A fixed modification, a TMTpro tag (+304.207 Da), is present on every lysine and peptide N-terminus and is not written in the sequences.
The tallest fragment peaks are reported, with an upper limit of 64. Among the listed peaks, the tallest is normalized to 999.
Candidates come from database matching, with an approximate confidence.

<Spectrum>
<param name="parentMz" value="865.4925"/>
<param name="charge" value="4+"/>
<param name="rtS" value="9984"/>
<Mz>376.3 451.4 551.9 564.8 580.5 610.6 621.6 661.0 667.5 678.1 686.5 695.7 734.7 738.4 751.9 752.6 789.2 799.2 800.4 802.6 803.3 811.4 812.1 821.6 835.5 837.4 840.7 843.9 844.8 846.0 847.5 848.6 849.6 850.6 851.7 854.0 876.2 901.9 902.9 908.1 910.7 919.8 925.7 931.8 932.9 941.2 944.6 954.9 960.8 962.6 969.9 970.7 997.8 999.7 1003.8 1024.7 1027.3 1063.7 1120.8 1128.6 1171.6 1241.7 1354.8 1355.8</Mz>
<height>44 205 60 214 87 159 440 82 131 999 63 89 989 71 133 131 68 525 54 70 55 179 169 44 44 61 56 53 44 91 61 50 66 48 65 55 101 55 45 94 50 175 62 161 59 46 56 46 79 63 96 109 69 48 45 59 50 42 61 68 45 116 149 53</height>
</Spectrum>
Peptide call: AIM[+15.9949]NLVTGVTSLTFNPTTEILAIASEK - highly likely, 90%
Theoretical neutral mass: 3457.9239 Da
Precursor mass error: +4.9 ppm
Backbone bonds with an ion: 12 of 26
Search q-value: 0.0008
Protein's organism: Homo sapiens
Residues whose order the peaks leave open: I2-V6, G8-V9, T10-L12, N15-A22
Labelled peaks:
ion	m/z
y1	451.4
b13++	811.4
y14++	919.8
b9++	610.6
y3	667.5
b14-H2O++	876.2
y15++	969.9
y13++	846.0
y2	580.5
y4	738.4
y5	851.7
b6	962.6
b6-H2O	944.6
b1	376.3
b7	1063.7

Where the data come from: Organism of origin: Homo sapiens. Recorded for this sample: strain: HEK293T; material: cultured cells; extract: AHA-labelled newly synthesized proteins, streptavidin enrichment. The protease used was trypsin. Acquisition details: instrument Orbitrap Fusion Lumos, fragmentation CID. Fragments were measured at unit resolution, so match them within 0.5 m/z.